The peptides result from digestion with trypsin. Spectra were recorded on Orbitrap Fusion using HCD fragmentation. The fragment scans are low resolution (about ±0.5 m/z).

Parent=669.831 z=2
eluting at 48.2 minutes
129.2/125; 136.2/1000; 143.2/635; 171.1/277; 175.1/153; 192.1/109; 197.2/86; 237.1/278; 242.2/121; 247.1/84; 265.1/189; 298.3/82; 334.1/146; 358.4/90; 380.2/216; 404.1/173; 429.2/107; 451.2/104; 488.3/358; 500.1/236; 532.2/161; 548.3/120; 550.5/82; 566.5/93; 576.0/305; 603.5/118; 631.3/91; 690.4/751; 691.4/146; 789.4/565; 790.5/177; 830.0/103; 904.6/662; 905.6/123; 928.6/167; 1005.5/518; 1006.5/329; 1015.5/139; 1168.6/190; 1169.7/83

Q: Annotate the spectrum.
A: 175.1: y1; 488.3: y4; 603.5: y5; 690.4: y6; 789.4: y7; 904.6: y8; 1005.5: y9; 1168.6: y10; 171.1: b2; 334.1: b3; 550.5: b5; 576.0: y10-H2O^2; 532.2: b5-H2O; 631.3: b6-H2O; 143.2: a2; 136.2: imm. Y; 691.4: y6 isotope; 790.5: y7 isotope; 905.6: y8 isotope; 1006.5: y9 isotope; 1169.7: y10 isotope

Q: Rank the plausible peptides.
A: AVYTDVSDEALR
Estimated confidence: 99%

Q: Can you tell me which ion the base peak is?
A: Peak at m/z 136.2, assigned imm. Y: the immonium ion of tyrosine.

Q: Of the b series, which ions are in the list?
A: b2, b3 and b5.